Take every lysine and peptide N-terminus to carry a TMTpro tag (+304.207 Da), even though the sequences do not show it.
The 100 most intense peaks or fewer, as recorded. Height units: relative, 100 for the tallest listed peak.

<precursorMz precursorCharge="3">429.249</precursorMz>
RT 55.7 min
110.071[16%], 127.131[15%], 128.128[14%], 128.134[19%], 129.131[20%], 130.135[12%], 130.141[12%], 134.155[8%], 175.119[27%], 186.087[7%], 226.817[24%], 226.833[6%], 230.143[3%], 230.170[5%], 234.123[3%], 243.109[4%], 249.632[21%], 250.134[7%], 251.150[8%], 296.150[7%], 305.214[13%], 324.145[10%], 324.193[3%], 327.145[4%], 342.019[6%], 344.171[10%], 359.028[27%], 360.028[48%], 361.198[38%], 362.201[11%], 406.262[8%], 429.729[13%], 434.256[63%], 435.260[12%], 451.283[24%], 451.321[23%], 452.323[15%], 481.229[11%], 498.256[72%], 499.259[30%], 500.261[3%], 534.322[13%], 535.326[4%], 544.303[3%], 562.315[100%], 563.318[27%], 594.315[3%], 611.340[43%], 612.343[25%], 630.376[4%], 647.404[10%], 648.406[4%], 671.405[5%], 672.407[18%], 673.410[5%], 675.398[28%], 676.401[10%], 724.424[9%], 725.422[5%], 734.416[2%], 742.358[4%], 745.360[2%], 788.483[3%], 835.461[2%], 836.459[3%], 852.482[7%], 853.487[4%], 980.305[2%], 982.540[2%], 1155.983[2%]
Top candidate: EQIIHWR
Conf.: 99%
Not ruled out: none close
Modified residues: only the fixed ones
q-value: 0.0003
Order not shown by the fragments: none
Interpreted peaks: imm(H) (110.071), reporter ion (127.131), reporter ion (128.128), reporter ion (128.134), reporter ion (129.131), reporter ion (130.135), reporter ion (130.141), reporter ion (134.155), y1+ (175.119), y3++ (249.632), y3++ isotope (250.134), int(IH) (251.150), int(HW-CO) (296.150), tag ion (305.214), int(HW) (324.145), y2-NH3+ (344.171), y2+ (361.198), y2+ isotope (362.201), a1+ (406.262), b1+ (434.256), b1+ isotope (435.260), y3-NH3+ (481.229), y3+ (498.256), y3+ isotope (499.259), y3+ 2nd isotope (500.261), a2+ (534.322), a2+ isotope (535.326), b2-H2O+ (544.303), b2+ (562.315), b2+ isotope (563.318), y4-NH3+ (594.315), y4+ (611.340), y4+ isotope (612.343), a3+ (647.404), a3+ isotope (648.406), b3+ (675.398), b3+ isotope (676.401), y5+ (724.424), y5+ isotope (725.422), b4+ (788.483), y6-NH3+ (835.461), y6+ (852.482), y6+ isotope (853.487)

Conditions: Protein cleavage by trypsin. The measurements were made on Orbitrap Fusion Lumos.